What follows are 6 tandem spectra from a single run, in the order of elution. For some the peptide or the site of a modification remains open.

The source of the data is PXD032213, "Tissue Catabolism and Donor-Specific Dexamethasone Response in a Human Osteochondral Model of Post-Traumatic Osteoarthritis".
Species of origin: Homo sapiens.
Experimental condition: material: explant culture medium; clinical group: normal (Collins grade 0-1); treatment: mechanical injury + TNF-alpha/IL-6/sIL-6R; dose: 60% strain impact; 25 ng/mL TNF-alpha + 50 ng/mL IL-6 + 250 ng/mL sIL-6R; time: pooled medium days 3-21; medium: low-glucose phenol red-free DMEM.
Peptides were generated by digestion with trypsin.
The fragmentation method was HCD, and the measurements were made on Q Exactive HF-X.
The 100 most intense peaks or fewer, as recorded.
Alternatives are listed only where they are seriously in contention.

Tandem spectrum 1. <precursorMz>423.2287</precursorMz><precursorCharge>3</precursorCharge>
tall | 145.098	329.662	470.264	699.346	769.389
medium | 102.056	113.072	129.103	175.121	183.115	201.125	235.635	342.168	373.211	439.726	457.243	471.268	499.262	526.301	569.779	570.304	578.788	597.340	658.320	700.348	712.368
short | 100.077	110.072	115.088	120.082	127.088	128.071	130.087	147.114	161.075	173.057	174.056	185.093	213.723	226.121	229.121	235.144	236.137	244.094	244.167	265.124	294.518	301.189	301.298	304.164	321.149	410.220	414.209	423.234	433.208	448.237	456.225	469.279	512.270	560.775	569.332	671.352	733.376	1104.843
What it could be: {"RP[+15.9949]GTAAEVPPEK": "70%"}
Peak identities: 147.114 (y1), 373.211 (y3), 470.264 (y4), 235.635 (y4++), 569.332 (y5), 499.262 (b5), 570.304 (b6), 699.346 (b7), 448.237 (b9++), 129.103 (y1-H2O), 130.087 (y1-NH3), 410.220 (b4-H2O), 439.726 (b9-NH3++), 471.268 (a5), 671.352 (a7), 102.056 (Imm-E), 236.137 (y4++ isotope), 700.348 (b7 isotope)

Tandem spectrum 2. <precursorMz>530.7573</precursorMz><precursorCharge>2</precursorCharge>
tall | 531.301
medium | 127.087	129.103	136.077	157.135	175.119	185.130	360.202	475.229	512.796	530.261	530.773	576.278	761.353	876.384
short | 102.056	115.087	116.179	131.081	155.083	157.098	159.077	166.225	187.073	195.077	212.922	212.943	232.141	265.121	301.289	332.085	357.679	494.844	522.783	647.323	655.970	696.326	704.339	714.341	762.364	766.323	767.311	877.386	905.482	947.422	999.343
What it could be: {"LADGGATN[+0.9840]QGR": "95%"}
Theoretical neutral mass: 1059.4945 Da; Intensity explained: 38%; Backbone bonds with an ion: 10 of 10; Taxon: Homo sapiens
Peak identities: 175.119 (y1), 232.141 (y2), 360.202 (y3), 475.229 (y4), 576.278 (y5), 647.323 (y6), 704.339 (y7), 761.353 (y8), 876.384 (y9), 947.422 (y10), 185.130 (b2), 157.135 (a2), 159.077 (int AD-CO), 187.073 (int AD), 877.386 (y9 isotope)

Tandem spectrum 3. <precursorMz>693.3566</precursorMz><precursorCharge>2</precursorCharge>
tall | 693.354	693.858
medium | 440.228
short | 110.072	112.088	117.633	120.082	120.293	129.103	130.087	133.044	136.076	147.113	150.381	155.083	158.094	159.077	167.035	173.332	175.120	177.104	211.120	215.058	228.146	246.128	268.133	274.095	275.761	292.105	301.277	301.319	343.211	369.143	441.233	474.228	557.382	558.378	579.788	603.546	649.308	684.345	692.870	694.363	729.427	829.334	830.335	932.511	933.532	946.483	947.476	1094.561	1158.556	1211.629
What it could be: {"ARPN[+0.9840]C[+57.0215]GGN[+0.9840]LLGVR": "75%"}
Peak identities: 175.120 (y1), 557.382 (y5), 729.427 (y7), 946.483 (y9), 1158.556 (y11), 579.788 (y11++), 228.146 (b2), 440.228 (b4), 829.334 (b8), 158.094 (y1-NH3), 211.120 (b2-NH3), 684.345 (parent-H2O++), 693.354 (parent++), 112.088 (Imm-R-NH3), 133.044 (Imm-C(cam)), 441.233 (b4 isotope), 693.858 (parent++ isotope), 694.363 (parent++ 2nd isotope), 830.335 (b8 isotope)

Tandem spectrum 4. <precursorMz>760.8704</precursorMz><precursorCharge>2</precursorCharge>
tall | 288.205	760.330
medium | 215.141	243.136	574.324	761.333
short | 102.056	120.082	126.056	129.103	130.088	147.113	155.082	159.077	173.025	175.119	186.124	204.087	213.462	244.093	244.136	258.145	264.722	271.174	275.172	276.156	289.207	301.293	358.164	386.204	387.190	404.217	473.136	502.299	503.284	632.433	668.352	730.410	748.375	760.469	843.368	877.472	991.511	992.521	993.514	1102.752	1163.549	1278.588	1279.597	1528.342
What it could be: {"IEDGNN[+0.9840]FGVAVQEK": "50%", "IEDGN[+0.9840]NFGVAVQEK": "45%"}
Taxon: Homo sapiens
Peak identities for the leading candidate: 147.113 (y1), 276.156 (y2), 404.217 (y3), 503.284 (y4), 574.324 (y5), 730.410 (y7), 877.472 (y8), 992.521 (y9), 1163.549 (y11), 1278.588 (y12), 243.136 (b2), 358.164 (b3), 129.103 (y1-H2O), 130.088 (y1-NH3), 258.145 (y2-H2O), 386.204 (y3-H2O), 387.190 (y3-NH3), 215.141 (a2), 102.056 (Imm-E), 120.082 (Imm-F), 1279.597 (y12 isotope)

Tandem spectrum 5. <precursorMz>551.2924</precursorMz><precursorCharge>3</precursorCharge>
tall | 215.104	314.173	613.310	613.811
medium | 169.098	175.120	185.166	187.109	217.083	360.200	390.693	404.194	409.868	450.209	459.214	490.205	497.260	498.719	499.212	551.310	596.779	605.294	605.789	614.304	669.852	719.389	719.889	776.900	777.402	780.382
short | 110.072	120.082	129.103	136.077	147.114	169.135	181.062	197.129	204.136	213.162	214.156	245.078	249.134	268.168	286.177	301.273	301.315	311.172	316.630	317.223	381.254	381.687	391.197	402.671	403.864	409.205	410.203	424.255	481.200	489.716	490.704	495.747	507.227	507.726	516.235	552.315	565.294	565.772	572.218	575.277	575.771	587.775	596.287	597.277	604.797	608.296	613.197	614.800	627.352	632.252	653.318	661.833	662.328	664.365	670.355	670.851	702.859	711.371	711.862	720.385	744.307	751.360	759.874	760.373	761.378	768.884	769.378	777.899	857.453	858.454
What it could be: none found

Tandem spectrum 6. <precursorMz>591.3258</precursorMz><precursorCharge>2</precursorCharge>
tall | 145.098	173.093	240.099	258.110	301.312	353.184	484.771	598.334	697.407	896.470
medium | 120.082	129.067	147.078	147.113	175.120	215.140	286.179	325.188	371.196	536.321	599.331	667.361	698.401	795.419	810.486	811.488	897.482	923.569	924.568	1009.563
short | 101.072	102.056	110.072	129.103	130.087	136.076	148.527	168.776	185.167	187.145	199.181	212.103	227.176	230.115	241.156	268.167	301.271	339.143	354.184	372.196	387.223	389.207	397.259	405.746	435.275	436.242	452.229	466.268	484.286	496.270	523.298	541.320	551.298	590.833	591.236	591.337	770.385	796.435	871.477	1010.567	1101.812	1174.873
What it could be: {"TAITQMTFLR": "99%"}
Theoretical neutral mass: 1180.6274 Da; Intensity explained: 29%; Backbone bonds with an ion: 7 of 9; Taxon: Homo sapiens
Peak identities: 175.120 (y1), 435.275 (y3), 536.321 (y4), 667.361 (y5), 795.419 (y6), 896.470 (y7), 1009.563 (y8), 173.093 (b2), 286.179 (b3), 387.223 (b4), 389.207 (y6-H2O++), 496.270 (y8-H2O++), 268.167 (b3-H2O), 145.098 (a2), 101.072 (Imm-Q), 120.082 (Imm-F), 1010.567 (y8 isotope)